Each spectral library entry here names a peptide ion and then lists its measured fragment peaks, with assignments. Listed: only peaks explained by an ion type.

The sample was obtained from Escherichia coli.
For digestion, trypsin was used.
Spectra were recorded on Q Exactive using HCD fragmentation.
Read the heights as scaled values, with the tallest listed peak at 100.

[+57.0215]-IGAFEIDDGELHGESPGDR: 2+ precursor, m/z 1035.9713
(143.118 82) a(1)
(155.082 6) int. PG
(175.119 30) y(1)
(191.117 7) int. AF-CO
(200.139 11) a(2)
(219.112 7) int. AF
(228.134 100) b(2)
(251.150 3) int. LH
(270.109 3) int. PGD
(271.175 2) a(3)
(276.133 6) int. GAF
(277.117 19) int. FE
(290.147 2) y(2)
(299.171 94) b(3)
(348.156 7) int. AFE
(390.200 5) int. FEI
(405.176 7) int. GAFE
(418.245 15) a(4)
(427.195 7) y(4)-NH3
(437.212 2) int. GELH
(444.220 37) y(4)
(446.239 24) b(4)
(531.252 43) y(5)
(547.286 5) a(5)
(575.281 40) b(5)
(577.270 6) y(11)(2+)
(634.785 3) y(12)(2+)
(660.293 7) y(6)
(688.366 7) b(6)
(692.296 4) y(13)(2+)
(717.315 53) y(7)
(803.385 3) b(7)
(813.356 2) y(15)(2+)
(836.369 3) y(8)-H2O
(854.375 41) y(8)
(886.887 8) y(16)(2+)
(918.413 5) b(8)
(922.398 3) y(17)(2+)
(922.895 4) y(17)(2+) M+1
(941.919 2) y(18)-H2O(2+)
(950.922 9) y(18)(2+)
(967.457 26) y(9)
(975.439 3) b(9)
(1026.968 3) precursor-H2O(2+)
(1027.472 5) precursor-H2O(2+) M+1
(1096.488 4) y(10)
(1104.486 6) b(10)
(1135.504 3) y(11)-H2O
(1136.491 3) y(11)-NH3
(1153.520 54) y(11)
(1268.548 27) y(12)
(1354.618 8) b(12)
(1365.557 4) y(13)-H2O
(1383.573 47) y(13)
(1479.627 3) y(14)-NH3
(1496.660 30) y(14)
(1540.683 5) b(14)
(1607.690 8) y(15)-H2O
(1625.707 18) y(15)
(1772.761 13) y(16)
(1900.832 11) y(18)
Estimated probability: 0.90